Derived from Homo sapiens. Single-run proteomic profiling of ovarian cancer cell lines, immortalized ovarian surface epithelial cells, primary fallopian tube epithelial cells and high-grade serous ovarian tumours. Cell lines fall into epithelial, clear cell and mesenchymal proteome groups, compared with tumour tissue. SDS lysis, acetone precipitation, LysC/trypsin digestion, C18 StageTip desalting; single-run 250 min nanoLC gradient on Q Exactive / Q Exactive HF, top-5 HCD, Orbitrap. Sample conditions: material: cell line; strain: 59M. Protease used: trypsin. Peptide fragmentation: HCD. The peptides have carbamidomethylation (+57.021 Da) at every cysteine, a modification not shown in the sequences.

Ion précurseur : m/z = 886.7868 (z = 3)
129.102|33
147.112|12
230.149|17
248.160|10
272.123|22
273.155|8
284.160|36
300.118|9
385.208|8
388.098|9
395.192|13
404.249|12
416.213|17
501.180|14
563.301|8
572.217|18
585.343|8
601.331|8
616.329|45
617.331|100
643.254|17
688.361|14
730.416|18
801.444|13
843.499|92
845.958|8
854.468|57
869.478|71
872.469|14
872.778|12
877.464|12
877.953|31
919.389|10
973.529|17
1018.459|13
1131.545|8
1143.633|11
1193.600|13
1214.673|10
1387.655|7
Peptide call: (carb)-TKPQDMISAGGESVAGITAISGKPGDK (prob. 0.90)
Mods: carbamylation on the N-terminus
Molecular formula: C111H188N32O41S
Theoretical neutral mass: 2657.3330 Da
Taxon: Homo sapiens
Precursor neutral mass: 2657.339 Da
What each peak is: y1 147.112; y4 416.213; y6 601.331; y7 688.361; y8 801.444; y10 973.529; y12 1143.633; y13 1214.673; y25++ 1193.600; b2 273.155; y1-H2O 129.102; y9-H2O 854.468